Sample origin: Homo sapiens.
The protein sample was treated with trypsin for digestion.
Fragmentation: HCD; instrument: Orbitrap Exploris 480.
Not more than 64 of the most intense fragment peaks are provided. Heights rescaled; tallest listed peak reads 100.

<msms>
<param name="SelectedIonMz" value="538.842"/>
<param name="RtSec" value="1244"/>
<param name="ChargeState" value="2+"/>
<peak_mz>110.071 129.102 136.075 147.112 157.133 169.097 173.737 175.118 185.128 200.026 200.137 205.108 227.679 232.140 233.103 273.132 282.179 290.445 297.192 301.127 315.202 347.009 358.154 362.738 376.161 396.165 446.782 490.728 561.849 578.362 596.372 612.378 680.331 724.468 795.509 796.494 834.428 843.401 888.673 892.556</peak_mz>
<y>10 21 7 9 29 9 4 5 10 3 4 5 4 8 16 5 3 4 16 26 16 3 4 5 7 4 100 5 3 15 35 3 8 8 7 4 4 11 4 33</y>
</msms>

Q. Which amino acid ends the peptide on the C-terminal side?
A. It is lysine (K).

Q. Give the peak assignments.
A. [(147.11, "y1 +K"), (315.20, "y3 +PA"), (596.37, "y6 +PAL"), (724.47, "y7 +K"), (362.74, "y7(2+)"), (795.51, "y8 +A"), (892.56, "y9 +P"), (446.78, "y9(2+)"), (185.13, "b2 +AL"), (282.18, "b3 +P"), (578.36, "b6 +AKP"), (129.10, "y1-H2O"), (200.14, "y2-H2O"), (297.19, "y3-H2O"), (157.13, "a2"), (169.10, "internal-PA")]

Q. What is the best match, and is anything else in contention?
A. ALPAKPALPAK
ID confidence: 99%

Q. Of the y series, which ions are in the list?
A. y1, y3, y6, y7, y8 and y9.

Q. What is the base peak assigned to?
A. You are looking at y9(2+) at m/z 446.782, which corresponds to the last 9 residues (PAKPALPAK), charge 2+.

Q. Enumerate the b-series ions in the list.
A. b2, b3 and b6.